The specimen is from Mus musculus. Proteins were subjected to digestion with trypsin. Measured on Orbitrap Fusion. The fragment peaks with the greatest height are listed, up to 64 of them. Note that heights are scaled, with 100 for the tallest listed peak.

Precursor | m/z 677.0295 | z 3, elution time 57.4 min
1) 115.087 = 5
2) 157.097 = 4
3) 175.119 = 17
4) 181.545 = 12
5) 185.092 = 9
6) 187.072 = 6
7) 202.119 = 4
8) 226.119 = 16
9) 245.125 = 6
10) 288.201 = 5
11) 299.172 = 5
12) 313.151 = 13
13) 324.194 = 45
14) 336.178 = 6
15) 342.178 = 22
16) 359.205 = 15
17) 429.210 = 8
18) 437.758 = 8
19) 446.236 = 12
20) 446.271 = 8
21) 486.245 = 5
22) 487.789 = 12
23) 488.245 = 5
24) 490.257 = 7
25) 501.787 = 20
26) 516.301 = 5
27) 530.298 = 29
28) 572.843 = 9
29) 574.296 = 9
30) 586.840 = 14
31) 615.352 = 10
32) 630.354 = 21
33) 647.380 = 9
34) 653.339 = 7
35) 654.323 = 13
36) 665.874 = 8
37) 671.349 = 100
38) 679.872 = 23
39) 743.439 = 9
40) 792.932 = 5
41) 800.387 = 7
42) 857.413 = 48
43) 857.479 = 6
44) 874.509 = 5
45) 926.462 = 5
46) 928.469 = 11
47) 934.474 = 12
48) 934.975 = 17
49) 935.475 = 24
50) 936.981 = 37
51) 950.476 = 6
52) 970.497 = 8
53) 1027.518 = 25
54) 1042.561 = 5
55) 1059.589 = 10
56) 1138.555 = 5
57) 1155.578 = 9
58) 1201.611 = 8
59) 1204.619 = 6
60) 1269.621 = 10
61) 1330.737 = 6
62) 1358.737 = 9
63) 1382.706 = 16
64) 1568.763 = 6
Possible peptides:
  [TMTpro]-RADLNQGIGEPQSPSR (99%)
PTMs: a TMTpro tag on the N-terminus
Cleavages seen: 13 of 15
Protein: EF-hand domain-containing protein D2 (Efhd2, Q9D8Y0)
Protein's organism: Mus musculus
Stretches of unproven order: A2-D3, P14-S15
Peak identities:
1) 115.087 = 5 (?)
2) 157.097 = 4 (int(SP-CO))
3) 175.119 = 17 (y(1))
4) 181.545 = 12 (?)
5) 185.092 = 9 (int(SP))
6) 187.072 = 6 (int(AD))
7) 202.119 = 4 (?)
8) 226.119 = 16 (int(PQ))
9) 245.125 = 6 (y(2)-NH3)
10) 288.201 = 5 (?)
11) 299.172 = 5 (int(QGI))
12) 313.151 = 13 (int(PQS))
13) 324.194 = 45 (b(3)++)
14) 336.178 = 6 (y(6)++)
15) 342.178 = 22 (y(3)-NH3)
16) 359.205 = 15 (y(3))
17) 429.210 = 8 (y(8)++)
18) 437.758 = 8 (b(5)++)
19) 446.236 = 12 (y(4))
20) 446.271 = 8 (?)
21) 486.245 = 5 (?)
22) 487.789 = 12 (?)
23) 488.245 = 5 (?)
24) 490.257 = 7 (?)
25) 501.787 = 20 (b(6)++)
26) 516.301 = 5 (?)
27) 530.298 = 29 (b(7)++)
28) 572.843 = 9 (?)
29) 574.296 = 9 (y(5))
30) 586.840 = 14 (b(8)++)
31) 615.352 = 10 (b(9)++)
32) 630.354 = 21 (b(3)-NH3)
33) 647.380 = 9 (b(3))
34) 653.339 = 7 (y(6)-H2O)
35) 654.323 = 13 (y(6)-NH3)
36) 665.874 = 8 (?)
37) 671.349 = 100 (y(6))
38) 679.872 = 23 (b(10)++)
39) 743.439 = 9 (b(4)-NH3)
40) 792.932 = 5 (?)
41) 800.387 = 7 (y(7))
42) 857.413 = 48 (y(8))
43) 857.479 = 6 (b(5)-NH3)
44) 874.509 = 5 (b(5))
45) 926.462 = 5 (?)
46) 928.469 = 11 (?)
47) 934.474 = 12 (?)
48) 934.975 = 17 (?)
49) 935.475 = 24 (?)
50) 936.981 = 37 (?)
51) 950.476 = 6 (?)
52) 970.497 = 8 (y(9))
53) 1027.518 = 25 (y(10))
54) 1042.561 = 5 (b(7)-NH3)
55) 1059.589 = 10 (b(7))
56) 1138.555 = 5 (y(11)-NH3)
57) 1155.578 = 9 (y(11))
58) 1201.611 = 8 (?)
59) 1204.619 = 6 (?)
60) 1269.621 = 10 (y(12))
61) 1330.737 = 6 (a(10))
62) 1358.737 = 9 (b(10))
63) 1382.706 = 16 (y(13))
64) 1568.763 = 6 (y(15))